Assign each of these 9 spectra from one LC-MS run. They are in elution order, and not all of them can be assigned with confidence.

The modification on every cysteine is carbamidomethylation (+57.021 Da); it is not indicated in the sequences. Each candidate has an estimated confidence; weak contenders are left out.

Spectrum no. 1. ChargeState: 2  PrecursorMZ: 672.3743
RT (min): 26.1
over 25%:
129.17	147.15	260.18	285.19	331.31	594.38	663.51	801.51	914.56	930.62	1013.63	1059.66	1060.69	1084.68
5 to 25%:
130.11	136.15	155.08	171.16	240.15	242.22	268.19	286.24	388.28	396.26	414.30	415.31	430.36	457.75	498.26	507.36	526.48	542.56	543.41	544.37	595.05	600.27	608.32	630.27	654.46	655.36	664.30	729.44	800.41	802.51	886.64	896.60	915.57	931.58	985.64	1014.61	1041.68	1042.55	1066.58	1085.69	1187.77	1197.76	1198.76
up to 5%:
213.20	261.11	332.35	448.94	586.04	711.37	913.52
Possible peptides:
1. K(+27.99)KEEEELVALK (confidence 55%)
2. (+27.99)-KKEEEELVALK (confidence 30%)
The doubt is over which residue is modified.
Fragment ions for the first candidate: a1 129.17, y1 147.15, y2-H2O 242.22, y2 260.18, b2-NH3 268.19, b2 285.19, y3 331.31, b3-H2O 396.26, b3 414.30, b3 isotope 415.31, y4 430.36, b8²⁺ 507.36, b4 or y5 543.41, y10²⁺ 594.38, b5-H2O or y6-H2O 654.46, parent-H2O²⁺ 663.51, y7 801.51, y7 isotope 802.51, a7 886.64, b7-H2O 896.60, y8-NH3 913.52, b7 914.56, b7 isotope 915.57, y8 930.62, y8 isotope 931.58, a8 985.64, b8 1013.63, b8 isotope 1014.61, y9-H2O 1041.68, y9 1059.66, y9 isotope 1060.69, b9-H2O 1066.58, b9 1084.68, b9 isotope 1085.69, y10 1187.77, b10 1197.76, b10 isotope 1198.76

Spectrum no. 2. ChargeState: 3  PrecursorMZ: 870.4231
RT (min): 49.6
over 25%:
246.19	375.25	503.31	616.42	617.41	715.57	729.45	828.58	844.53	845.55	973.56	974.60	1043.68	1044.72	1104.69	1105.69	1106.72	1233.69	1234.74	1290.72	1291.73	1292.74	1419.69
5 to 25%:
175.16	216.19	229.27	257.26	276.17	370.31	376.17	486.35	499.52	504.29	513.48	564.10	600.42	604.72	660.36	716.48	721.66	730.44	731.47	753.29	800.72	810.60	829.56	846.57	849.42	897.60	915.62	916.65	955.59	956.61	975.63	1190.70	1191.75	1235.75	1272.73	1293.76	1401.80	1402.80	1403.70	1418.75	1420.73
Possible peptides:
1. KKLETDISQM(+15.99)Q(+0.98)GEMEDILQEAR (confidence 35%)
2. KKLETDISQ(+0.98)M(+15.99)QGEMEDILQEAR (confidence 30%)
3. KKLETDISQM(+15.99)QGEMEDILQEAR with an M+1 precursor (confidence 30%)
Fragment ions for the first candidate: y1 175.16, a2 229.27, y2 246.19, b2 257.26, b3 370.31, y3 375.25, y4-NH3 486.35, b4 499.52, y4 503.31, y4 isotope 504.29, b5 600.42, y5 616.42, y5 isotope 617.41, b11²⁺ 660.36, b6 715.57, b6 isotope 716.48, y6 729.45, y6 isotope 730.44, b13²⁺ 753.29, b7 828.58, b7 isotope 829.56, y7 844.53, y7 isotope 845.55, b8-H2O 897.60, b8 915.62, b8 isotope 916.65, y8-H2O 955.59, y8 973.56, b9 1043.68, y9 1104.69, y9 isotope 1105.69, b10 1190.70, y10 1233.69, y11 1290.72, y11 isotope 1291.73, y12 1419.69, y12 isotope 1420.73

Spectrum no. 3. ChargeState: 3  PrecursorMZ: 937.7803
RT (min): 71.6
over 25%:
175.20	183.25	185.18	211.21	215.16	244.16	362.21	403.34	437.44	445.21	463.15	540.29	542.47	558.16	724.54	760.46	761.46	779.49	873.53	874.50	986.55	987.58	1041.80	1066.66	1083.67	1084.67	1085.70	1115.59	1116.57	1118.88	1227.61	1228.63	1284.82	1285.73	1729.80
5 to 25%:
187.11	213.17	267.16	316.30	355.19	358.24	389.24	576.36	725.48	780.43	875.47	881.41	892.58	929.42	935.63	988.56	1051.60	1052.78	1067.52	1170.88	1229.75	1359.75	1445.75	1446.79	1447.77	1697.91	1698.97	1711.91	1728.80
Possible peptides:
1. (+27.99)-DSMTISWHEPLSDGGSPILGYHVER (confidence 85%)
Cleavages seen: 13 of 24
Fragment ions: y1 175.20, b2-H2O 213.17, b3 362.21, y3 403.34, y7²⁺ 437.44, b4-H2O 445.21, b4 463.15, y4 540.29, y9²⁺ 542.47, b9²⁺ or b5-H2O 558.16, b5 576.36, y6 760.46, y6 isotope 761.46, y7 873.53, y8 or b8 986.55, y9-NH3 or y19-NH3²⁺ 1066.66, y9 1083.67, b9 1115.59, b9 isotope 1116.57, y20²⁺ 1118.88, y10 1170.88, y11 1227.61, y11 isotope 1228.63, y12 1284.82, y12 isotope 1285.73, b16 1728.80

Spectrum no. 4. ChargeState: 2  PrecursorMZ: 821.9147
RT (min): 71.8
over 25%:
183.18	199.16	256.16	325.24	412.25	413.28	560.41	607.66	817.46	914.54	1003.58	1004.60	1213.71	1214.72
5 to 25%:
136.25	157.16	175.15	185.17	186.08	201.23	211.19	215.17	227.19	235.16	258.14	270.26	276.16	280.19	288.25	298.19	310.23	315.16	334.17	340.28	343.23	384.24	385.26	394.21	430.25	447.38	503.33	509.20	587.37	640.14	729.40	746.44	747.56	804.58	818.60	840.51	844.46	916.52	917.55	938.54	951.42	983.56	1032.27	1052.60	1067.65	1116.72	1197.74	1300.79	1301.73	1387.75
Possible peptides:
1. (+27.99)-VAGSSPISVAWFHEK (confidence 90%)
Cleavages seen: 11 of 14
Fragment ions: b2 199.16, b3 256.16, y2 276.16, a4 315.16, b4-H2O 325.24, b4 343.23, b5-H2O 412.25, b5 430.25, b6-H2O 509.20, y4 560.41, y10²⁺ 607.66, y5-NH3 729.40, y5 746.44, y5 isotope 747.56, y6 817.46, y6 isotope 818.60, y7 916.52, y7 isotope 917.55, y8 1003.58, y8 isotope 1004.60, y9 1116.72, y10 1213.71, y10 isotope 1214.72, y11 1300.79, y11 isotope 1301.73, y12 1387.75

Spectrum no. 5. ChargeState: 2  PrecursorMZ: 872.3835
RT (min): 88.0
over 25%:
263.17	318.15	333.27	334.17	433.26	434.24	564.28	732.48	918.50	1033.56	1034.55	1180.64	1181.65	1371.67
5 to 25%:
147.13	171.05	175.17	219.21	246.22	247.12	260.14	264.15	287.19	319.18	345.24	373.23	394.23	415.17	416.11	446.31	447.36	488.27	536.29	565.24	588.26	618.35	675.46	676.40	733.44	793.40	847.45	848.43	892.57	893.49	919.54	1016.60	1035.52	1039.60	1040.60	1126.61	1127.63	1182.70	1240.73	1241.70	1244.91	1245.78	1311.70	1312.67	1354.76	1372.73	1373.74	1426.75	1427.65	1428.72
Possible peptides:
1. (+27.99)-AAFDMFDADGGGDISVK (confidence 85%)
Cleavages seen: 14 of 16
Fragment ions: y1 147.13, b2 171.05, y2 246.22, b3 318.15, y3 333.27, b4-H2O 415.17, b4 433.26, b4 isotope 434.24, y4 446.31, a5 536.29, b5 564.28, b5 isotope 565.24, y6 618.35, y7 675.46, y8 732.48, y8 isotope 733.44, y9 847.45, y9 isotope 848.43, y10 918.50, y10 isotope 919.54, y11-NH3 1016.60, y11 1033.56, y11 isotope 1034.55, b11 1126.61, b11 isotope 1127.63, y12 1180.64, y13 1311.70, y14 1426.75

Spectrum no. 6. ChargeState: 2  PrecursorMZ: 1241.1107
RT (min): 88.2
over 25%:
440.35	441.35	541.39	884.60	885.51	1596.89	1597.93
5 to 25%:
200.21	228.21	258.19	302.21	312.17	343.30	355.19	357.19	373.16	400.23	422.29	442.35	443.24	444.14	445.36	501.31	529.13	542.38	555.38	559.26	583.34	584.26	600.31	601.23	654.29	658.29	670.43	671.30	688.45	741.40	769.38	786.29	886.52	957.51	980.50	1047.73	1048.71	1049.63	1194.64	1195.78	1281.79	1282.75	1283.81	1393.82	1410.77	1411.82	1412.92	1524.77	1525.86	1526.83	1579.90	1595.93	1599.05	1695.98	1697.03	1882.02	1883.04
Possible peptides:
1. NIDGEAWVAN(+0.98)ESFYPVFTPPVK (confidence 65%)
2. NIDGEAWVANESFYPVFTPPVK with an M+1 precursor (confidence 15%)
The 1 Da shift has two readings: isotope or deamidation.
Fragment ions for the first candidate: a2 200.21, b2 228.21, b3 or y3 343.30, b4 400.23, y4-H2O 422.29, y4 440.35, a5 501.31, b5 529.13, y5 541.39, y5 isotope 542.38, b6-NH3 583.34, b6 600.31, y6-H2O 670.43, y6 688.45, b7-NH3 769.38, b7 786.29, y8 884.60, b8 885.51, b8 isotope 886.52, y9 1047.73, y9 isotope 1048.71, y10 1194.64, y10 isotope 1195.78, y11 1281.79, y12-NH3 1393.82, y12 1410.77, y13 1525.86, y13 isotope 1526.83, y14 1596.89, y14 isotope 1597.93, y15 1695.98, y15 isotope 1697.03, y16 1882.02, y16 isotope 1883.04

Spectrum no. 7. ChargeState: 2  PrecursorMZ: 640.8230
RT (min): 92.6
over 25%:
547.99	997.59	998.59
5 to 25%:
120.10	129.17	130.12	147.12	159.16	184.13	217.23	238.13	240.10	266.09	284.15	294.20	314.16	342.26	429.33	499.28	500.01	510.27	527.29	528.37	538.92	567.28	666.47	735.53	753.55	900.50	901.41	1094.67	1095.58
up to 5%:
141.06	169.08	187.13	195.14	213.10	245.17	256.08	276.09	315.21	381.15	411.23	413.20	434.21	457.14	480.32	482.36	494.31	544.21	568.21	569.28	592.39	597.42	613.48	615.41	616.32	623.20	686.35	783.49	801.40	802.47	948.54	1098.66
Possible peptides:
1. (+27.99)-GTPPFSVSWFK (confidence 85%)
Cleavages seen: 9 of 10
Fragment ions: imm. F 120.10, y1-H2O 129.17, y1 147.12, b2-H2O 169.08, b2 187.13, a3 256.08, b3-H2O 266.09, b3 284.15, y2 294.20, b4 381.15, y3 480.32, y8²⁺ 499.28, b5-H2O 510.27, y9²⁺ 547.99, y4 567.28, y4 isotope 568.21, b6-H2O 597.42, b6 615.41, y5 666.47, y6-H2O 735.53, y6 753.55, b8-H2O 783.49, b8 801.40, y7 900.50, y7 isotope 901.41, y8 997.59, y8 isotope 998.59, y9 1094.67, y9 isotope 1095.58

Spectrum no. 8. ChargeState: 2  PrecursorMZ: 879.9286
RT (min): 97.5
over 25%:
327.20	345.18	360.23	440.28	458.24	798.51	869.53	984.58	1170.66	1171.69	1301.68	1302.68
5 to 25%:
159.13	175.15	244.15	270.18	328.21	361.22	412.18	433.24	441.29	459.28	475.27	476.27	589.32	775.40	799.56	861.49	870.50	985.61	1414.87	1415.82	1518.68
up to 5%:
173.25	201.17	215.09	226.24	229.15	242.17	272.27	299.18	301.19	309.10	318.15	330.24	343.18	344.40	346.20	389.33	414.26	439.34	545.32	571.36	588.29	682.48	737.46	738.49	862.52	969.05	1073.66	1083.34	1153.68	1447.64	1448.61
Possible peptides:
1. (+27.99)-GSATLMWDAPLLDGGAR (confidence 85%)
Cleavages seen: 12 of 16
Fragment ions: imm. W 159.13, b2 173.25, y1 175.15, b3-H2O 226.24, y2-NH3 229.15, b3 244.15, b4-H2O 327.20, y4-NH3 343.18, b4 345.18, y4 360.23, y4 isotope 361.22, b5-H2O 440.28, b5-H2O isotope 441.29, b5 458.24, b5 isotope 459.28, y5 475.27, y6 588.29, b6 589.32, b7 775.40, y8 798.51, y8 isotope 799.56, y9 869.53, y9 isotope 870.50, y10 984.58, y10 isotope 985.61, y11 1170.66, y11 isotope 1171.69, y12 1301.68, y12 isotope 1302.68, y13 1414.87, y13 isotope 1415.82

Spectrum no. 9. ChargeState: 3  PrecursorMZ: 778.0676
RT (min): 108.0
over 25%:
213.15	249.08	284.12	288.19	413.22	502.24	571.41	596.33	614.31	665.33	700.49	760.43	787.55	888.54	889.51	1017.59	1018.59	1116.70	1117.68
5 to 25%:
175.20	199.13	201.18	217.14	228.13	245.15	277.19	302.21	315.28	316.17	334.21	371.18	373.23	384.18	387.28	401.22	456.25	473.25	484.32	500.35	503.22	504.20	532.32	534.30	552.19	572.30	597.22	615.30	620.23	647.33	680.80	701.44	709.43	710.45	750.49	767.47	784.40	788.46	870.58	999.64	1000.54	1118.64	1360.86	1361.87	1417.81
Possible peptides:
1. (+27.99)-IAAENSIGMGPFVETSEALVIR (confidence 85%)
Cleavages seen: 17 of 21
Fragment ions: y1 175.20, b2 213.15, b3 284.12, y2 288.19, y3 387.28, b4 413.22, y4 500.35, y5 571.41, y5 isotope 572.30, b6-H2O 596.33, b6-H2O isotope 597.22, b6 614.31, y12²⁺ 680.80, y6 700.49, y6 isotope 701.44, y13²⁺ or b7-H2O 709.43, b8-NH3 767.47, b8 784.40, y7 787.55, y7 isotope 788.46, y8-H2O 870.58, y8 888.54, y8 isotope 889.51, y9-H2O 999.64, y9 1017.59, y9 isotope 1018.59, y10 1116.70, y10 isotope 1117.68, y12 1360.86, y12 isotope 1361.87, y13 1417.81

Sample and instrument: Sample origin: Homo sapiens. The sample: material: skeletal muscle biopsy; clinical group: healthy (no neuromuscular disorder); extract: whole tissue protein lysate, tryptic digest. The protein sample was treated with trypsin for digestion. Run on Orbitrap Fusion Lumos, fragmented with HCD. Fragment tolerance: 0.5 m/z.